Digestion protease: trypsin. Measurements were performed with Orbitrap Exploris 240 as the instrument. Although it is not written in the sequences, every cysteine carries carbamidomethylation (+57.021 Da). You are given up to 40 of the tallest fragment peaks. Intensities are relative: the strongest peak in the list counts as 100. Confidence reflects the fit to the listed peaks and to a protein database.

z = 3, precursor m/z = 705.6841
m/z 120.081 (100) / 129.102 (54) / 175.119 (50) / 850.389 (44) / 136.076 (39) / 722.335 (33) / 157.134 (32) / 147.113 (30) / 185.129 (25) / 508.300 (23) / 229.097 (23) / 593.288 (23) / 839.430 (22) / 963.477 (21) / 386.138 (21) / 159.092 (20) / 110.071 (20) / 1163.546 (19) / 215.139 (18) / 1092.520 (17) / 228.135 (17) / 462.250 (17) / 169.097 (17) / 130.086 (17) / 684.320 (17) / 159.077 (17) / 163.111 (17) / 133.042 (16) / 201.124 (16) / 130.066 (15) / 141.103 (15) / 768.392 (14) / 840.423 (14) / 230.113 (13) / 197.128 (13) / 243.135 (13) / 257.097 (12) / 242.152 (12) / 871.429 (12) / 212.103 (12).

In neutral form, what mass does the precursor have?
2114.030 Da, which is the difference m/z − 1.00728 multiplied by 3.

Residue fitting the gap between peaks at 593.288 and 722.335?
The gap comes to 129.047. The residue that fits is glutamate (E), residue mass 129.043.

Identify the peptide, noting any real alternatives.
- ALGTAAAGPELAELQEMWTR	high, 90%

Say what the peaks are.
157.134 = a2; 159.092 = imm. W; 175.119 = y1; 185.129 = b2; 212.103 = internal GTA-H2O; 230.113 = internal GTA; 242.152 = b3; 462.250 = y3; 593.288 = y4; 722.335 = y5; 839.430 = b10; 850.389 = y6; 963.477 = y7; 1092.520 = y8; 1163.546 = y9